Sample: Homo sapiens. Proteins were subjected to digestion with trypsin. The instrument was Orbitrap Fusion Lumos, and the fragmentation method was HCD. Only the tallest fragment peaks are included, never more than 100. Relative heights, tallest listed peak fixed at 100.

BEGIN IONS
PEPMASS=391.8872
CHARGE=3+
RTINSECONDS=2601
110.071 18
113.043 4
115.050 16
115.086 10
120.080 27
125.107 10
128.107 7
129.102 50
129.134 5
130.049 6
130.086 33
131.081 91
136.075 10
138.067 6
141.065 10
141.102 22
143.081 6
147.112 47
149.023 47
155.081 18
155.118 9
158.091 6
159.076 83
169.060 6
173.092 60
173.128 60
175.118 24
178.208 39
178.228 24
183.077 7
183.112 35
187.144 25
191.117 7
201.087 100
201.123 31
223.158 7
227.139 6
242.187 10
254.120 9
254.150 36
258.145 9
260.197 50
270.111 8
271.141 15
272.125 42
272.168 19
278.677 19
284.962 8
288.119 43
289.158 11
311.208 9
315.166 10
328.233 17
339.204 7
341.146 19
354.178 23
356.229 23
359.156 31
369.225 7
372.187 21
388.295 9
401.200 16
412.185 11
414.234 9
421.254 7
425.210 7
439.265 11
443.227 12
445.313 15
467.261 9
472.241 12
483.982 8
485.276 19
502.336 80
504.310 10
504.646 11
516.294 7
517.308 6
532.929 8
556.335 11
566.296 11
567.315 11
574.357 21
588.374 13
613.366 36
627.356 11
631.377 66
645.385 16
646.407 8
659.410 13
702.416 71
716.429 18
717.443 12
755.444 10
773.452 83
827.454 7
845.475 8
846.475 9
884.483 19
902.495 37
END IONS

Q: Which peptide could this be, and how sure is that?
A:
1. LSAEAAEK(gg)LK | almost certain

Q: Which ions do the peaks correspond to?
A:
* 147.11 = y1
* 260.20 = y2
* 502.34 = y3
* 631.38 = y4
* 702.42 = y5
* 773.45 = y6
* 902.50 = y7
* 201.12 = b2
* 401.20 = b4
* 472.24 = b5
* 129.10 = y1-H2O
* 130.09 = y1-NH3
* 242.19 = y2-H2O
* 613.37 = y4-H2O
* 755.44 = y6-H2O
* 884.48 = y7-H2O
* 183.11 = b2-H2O
* 254.15 = b3-H2O
* 173.13 = a2
* 270.11 = internal SAE-H2O
* 272.13 = internal AEA
* 288.12 = internal SAE
* 359.16 = internal SAEA
* 443.23 = internal AEK(gg)

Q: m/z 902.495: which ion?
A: The identity of the m/z 902.495 peak is y7: the last 7 residues (EAAEKLK), charge 1+.

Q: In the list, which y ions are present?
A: y1, y2, y3, y4, y5, y6 and y7.

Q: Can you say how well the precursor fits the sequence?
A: Calc. m/z 391.8873, error -0.3 ppm.